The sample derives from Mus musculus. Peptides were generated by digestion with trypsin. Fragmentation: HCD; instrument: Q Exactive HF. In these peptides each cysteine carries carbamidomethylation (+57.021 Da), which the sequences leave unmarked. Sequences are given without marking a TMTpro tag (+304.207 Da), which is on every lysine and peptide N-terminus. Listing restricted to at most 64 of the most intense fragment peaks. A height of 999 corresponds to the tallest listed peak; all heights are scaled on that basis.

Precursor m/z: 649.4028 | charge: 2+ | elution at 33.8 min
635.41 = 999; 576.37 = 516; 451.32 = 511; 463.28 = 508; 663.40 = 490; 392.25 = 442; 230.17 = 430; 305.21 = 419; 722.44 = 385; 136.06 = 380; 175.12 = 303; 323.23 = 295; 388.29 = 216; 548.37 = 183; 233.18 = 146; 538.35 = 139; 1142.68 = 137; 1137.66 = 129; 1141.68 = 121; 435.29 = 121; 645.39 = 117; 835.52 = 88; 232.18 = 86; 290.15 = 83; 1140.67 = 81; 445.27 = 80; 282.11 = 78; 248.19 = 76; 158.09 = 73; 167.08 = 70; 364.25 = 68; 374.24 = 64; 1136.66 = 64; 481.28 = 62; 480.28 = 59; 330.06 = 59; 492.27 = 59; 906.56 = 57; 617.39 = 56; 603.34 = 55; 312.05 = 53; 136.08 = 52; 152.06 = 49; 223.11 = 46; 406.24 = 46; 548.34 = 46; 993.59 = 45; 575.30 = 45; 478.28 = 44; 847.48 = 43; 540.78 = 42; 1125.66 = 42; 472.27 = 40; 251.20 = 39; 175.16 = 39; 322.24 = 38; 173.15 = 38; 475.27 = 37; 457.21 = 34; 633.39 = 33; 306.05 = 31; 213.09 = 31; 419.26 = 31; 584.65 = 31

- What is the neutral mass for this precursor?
  With 1.00728 as the proton mass, (m/z − 1.00728) × 2 = 1296.791 Da.

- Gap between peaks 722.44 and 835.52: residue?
  They sit 113.08 apart, and that matches leucine or isoleucine (L/I) (residue mass 113.08).

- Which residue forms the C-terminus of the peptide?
  Residue: lysine (K).

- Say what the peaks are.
  451.32 → y1
538.35 → y2
635.41 → y3
722.44 → y4
835.52 → y5
906.56 → y6
392.25 → b1
463.28 → b2
576.37 → b3
663.40 → b4
847.48 → b6
617.39 → y3-H2O
445.27 → b2-H2O
645.39 → b4-H2O
364.25 → a1
435.29 → a2
548.37 → a3
305.21 → whole tag

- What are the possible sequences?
  SALSPSK
Confidence: high, 99%
Competing matches: none

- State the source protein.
  E3 SUMO-protein ligase RanBP2 (Ranbp2, Q9ERU9), residues 2110 to 2116.

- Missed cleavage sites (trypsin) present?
  Zero.

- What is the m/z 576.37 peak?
  The annotation at m/z 576.37 is b3, which stands for the first 3 residues (SAL), charge 1+.